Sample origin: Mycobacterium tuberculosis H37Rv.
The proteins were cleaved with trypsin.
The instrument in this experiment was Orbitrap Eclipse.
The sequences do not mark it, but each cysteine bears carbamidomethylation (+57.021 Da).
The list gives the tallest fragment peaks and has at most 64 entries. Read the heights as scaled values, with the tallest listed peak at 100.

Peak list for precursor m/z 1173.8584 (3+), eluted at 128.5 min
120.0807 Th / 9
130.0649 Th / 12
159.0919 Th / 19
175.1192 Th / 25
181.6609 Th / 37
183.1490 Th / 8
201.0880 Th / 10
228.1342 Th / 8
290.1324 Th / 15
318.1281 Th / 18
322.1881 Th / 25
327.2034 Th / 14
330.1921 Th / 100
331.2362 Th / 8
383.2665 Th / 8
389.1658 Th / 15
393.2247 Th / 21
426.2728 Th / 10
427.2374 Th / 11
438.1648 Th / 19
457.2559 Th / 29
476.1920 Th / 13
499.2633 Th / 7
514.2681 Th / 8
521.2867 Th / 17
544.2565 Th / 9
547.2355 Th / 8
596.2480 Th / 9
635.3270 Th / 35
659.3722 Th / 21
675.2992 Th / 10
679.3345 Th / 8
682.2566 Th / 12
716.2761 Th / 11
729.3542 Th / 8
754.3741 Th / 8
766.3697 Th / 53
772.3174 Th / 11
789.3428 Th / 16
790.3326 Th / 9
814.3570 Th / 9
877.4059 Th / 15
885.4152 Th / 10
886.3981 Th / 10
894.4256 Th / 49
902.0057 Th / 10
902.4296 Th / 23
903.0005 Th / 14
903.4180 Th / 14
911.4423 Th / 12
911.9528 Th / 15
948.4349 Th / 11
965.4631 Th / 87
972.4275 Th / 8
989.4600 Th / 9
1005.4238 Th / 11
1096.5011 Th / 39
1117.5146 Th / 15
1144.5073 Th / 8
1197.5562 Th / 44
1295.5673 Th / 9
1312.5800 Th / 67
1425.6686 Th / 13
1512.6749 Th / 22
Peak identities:
| m/z | ion |
|---|---|
| 175.1192 | y1 |
| 322.1881 | y2 |
| 393.2247 | y3 |
| 521.2867 | y4 |
| 635.3270 | y5 |
| 766.3697 | y6 |
| 894.4256 | y7 |
| 965.4631 | y8 |
| 1096.5011 | y9 |
| 1197.5562 | y10 |
| 1312.5800 | y11 |
| 1425.6686 | y12 |
| 318.1281 | b2 |
| 389.1658 | b3 |
| 476.1920 | b4 |
| 547.2355 | b5 |
| 675.2992 | b6 |
| 789.3428 | b7 |
| 902.4296 | b8 |
| 989.4600 | b9 |
| 1117.5146 | b11 |
| 877.4059 | y7-NH3 |
| 948.4349 | y8-NH3 |
| 1295.5673 | y11-NH3 |
| 772.3174 | b7-NH3 |
| 972.4275 | b9-NH3 |
| 290.1324 | a2 |
| 201.0880 | AE internal |
| 228.1342 | NI internal |
| 120.0807 | imm. F |
| 159.0919 | imm. W |
Ranked matches: {"MWASAQNISGAGWSGMAEATSLDTMAQMNQAFR": "99%"}
PTMs: none | Error: +1.6 ppm | Bond coverage: 21 of 32 | Measured neutral mass: 3518.553 Da | Order not shown by the fragments: M1-W2, G10-A11, G12-S21